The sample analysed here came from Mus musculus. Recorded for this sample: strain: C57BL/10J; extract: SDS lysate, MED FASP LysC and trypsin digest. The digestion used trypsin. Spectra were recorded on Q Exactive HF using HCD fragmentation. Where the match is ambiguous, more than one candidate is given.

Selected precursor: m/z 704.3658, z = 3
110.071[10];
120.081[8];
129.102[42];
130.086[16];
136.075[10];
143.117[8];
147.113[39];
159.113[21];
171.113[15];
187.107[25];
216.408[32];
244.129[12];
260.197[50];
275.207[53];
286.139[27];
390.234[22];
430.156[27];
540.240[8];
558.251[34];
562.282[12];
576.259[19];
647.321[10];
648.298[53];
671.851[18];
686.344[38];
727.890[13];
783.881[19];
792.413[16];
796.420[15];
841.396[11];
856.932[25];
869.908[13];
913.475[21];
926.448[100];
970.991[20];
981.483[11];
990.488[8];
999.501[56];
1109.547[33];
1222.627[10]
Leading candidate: LGDLEEAPERERLPMDLK
Confidence in the match: strong
Other contenders: none in contention
Chemical formula: C90H151N25O31S
Precursor mass error: +1.3 ppm
Intensity explained: 46%
Bonds covered: 8 of 17
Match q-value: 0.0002
Observed mass: 2110.076 Da
Residues whose order the peaks leave open: A7-D16
Peak assignments: y1-H2O = 129.102, y1-NH3 = 130.086, a2 = 143.117, y1 = 147.113, b2 = 171.113, y2 = 260.197, b3 = 286.139, y12++ = 727.890, y13++ = 792.413, y14++ = 856.932, y15++ = 913.475, b16++ = 926.448, y16++ = 970.991, y17-H2O++ = 990.488, y17++ = 999.501